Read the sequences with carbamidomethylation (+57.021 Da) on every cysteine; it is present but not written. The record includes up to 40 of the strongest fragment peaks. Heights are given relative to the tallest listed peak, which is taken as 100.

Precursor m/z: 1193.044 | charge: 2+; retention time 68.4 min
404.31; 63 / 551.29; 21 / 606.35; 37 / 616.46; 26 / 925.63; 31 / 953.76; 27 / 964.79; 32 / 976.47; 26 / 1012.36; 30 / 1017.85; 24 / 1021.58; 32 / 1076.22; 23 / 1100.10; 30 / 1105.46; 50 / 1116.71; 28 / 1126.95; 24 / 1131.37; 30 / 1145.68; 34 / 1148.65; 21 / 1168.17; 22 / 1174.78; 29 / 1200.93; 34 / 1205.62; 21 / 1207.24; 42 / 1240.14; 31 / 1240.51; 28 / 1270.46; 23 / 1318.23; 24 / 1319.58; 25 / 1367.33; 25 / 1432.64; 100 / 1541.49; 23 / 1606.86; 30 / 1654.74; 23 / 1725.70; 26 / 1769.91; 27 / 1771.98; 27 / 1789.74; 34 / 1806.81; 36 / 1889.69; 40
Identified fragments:
  616.46 y_6
  1145.68 y_11
  1432.64 y_14 +GDD
  1789.74 y_17 +EEV
  1100.10 y_21^2+
  953.76 b_9
  1240.51 b_12 +GDD
  1654.74 b_16
  1769.91 b_17 +D
  1148.65 y_22-H2O^2+
  925.63 a_9
Best match: ADKPAIEEVGDDAEVDDSGVEPK [strong]
Mods: none
Matched intensity: 30%
From protein: NAC-A/B domain-containing protein (AB1Y20_015259, A0AB34JX86)
Residues: 131-153
Protein's organism: Prymnesium parvum
Neutral mass: 2384.073 Da
Stretches of unproven order: A1-D2, K3-I6, E7-V9, G10-D12, A13-D16, S18-K23

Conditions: Source organism: Prymnesium parvum. Sample details: strain: 12B1; material: lyophilized cell pellet; extract: tryptic peptides (urea/SDS lysate). Protease: trypsin. Mass spectrometer Orbitrap Fusion, fragmentation CID. Fragment m/z values are accurate only to about 0.5.